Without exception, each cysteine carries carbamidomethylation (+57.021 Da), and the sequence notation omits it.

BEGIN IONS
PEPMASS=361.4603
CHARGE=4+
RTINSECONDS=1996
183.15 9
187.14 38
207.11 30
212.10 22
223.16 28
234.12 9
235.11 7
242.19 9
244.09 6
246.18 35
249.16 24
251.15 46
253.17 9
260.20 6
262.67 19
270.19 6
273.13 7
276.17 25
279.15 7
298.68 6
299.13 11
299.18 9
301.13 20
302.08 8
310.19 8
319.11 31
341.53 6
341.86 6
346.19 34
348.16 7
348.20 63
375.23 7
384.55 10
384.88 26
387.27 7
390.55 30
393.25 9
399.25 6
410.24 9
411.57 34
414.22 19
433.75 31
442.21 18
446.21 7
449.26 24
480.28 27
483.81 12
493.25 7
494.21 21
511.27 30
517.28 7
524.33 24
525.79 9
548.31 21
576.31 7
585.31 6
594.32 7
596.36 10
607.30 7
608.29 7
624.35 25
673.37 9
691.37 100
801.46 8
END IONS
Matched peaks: 246.18 [y2], 393.25 [y3], 480.28 [y4], 594.32 [y5], 691.37 [y6], 346.19 [y6^2+], 410.24 [y7^2+], 548.31 [y9^2+], 411.57 [y10^3+], 449.26 [y11^3+], 348.20 [b3], 511.27 [b4], 624.35 [b5], 525.79 [b9^2+], 576.31 [y5-H2O], 673.37 [y6-H2O], 801.46 [y7-H2O], 493.25 [b4-H2O], 517.28 [b9-NH3^2+], 183.15 [a2], 596.36 [a5], 207.11 [internal SF-CO], 212.10 [internal PN], 223.16 [internal LH-CO], 235.11 [internal SF], 242.19 [internal LK], 251.15 [internal LH], 273.13 [internal HY-CO], 299.13 [internal PNS], 301.13 [internal HY], 414.22 [internal LHY], 446.21 [internal PNSF]
Best hit: PLHYLKPNSFVK [0.99]
Mods: none
Formula: C70H107N17O16
Theoretical neutral mass: 1441.8082 Da
Intensity explained: 61%
Bonds covered: 10 of 11
Source protein: Mini-chromosome maintenance complex-binding protein (MCMBP, Q9BTE3)
Location: 56-67
Organism: Homo sapiens
Stretches of unproven order: V11-K12

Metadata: In terms of species, the sample is from Homo sapiens. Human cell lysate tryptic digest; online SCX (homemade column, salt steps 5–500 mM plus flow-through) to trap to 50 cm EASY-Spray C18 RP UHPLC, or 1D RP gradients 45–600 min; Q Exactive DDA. Conditions of this sample: run type: fraction series; material: cell lysate tryptic digest; method: 2D SCX-RP UHPLC-MS/MS, short gradients; fraction: SCX 500 mM salt step. Acquired with HCD fragmentation.